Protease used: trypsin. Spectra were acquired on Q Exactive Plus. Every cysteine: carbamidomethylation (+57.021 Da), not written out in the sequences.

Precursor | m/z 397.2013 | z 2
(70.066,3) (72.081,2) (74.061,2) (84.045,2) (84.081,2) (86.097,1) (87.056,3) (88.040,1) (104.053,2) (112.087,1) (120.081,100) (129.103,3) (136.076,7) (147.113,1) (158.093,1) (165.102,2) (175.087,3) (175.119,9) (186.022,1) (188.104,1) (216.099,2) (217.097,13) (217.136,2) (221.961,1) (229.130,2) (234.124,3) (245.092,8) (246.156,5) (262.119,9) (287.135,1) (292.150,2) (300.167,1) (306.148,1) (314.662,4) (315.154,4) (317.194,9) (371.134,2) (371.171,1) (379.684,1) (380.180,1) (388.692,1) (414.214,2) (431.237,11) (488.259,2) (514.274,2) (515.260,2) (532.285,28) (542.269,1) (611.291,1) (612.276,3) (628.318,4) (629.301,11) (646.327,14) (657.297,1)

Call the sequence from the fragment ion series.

From precursor m/z 397.2013 and charge 2+, the neutral mass comes to 792.388 Da.

The y ladder begins at 19.018 (water plus a proton) and is read from the C-terminus:
y1 175.119: +156.101 = R
y2 246.156: +71.037 = A
y3 317.194: +71.038 = A
y4 431.237: +114.043 = N
y5 532.285: +101.048 = T
y6 646.327: +114.042 = N
Between the last y ion and the whole peptide (MH+): 147.07 = F

The spectrum matches FNTNAAR, whose calculated mass is 792.388 Da.

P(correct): 0.99
Fragment matches:
imm F	120.081
y5	532.285
y6	646.327
y4	431.237
y6-NH3	629.301
y1	175.119
b2	262.119
y3	317.194
b2-NH3	245.092
y2	246.156
y6-H2O^2	314.662
y6-NH3^2	315.154
y6-H2O	628.318
a2	234.124
imm N	87.056
imm T	74.061
int NT	216.099
y5-H2O	514.274
y4-NH3	414.214
y2-NH3	229.130
y5-NH3	515.260
precursor-NH3^2	388.692
int TNA	287.135
y3-NH3	300.167
imm R-NH3	112.087
y1-NH3	158.093
int NT-CO	188.104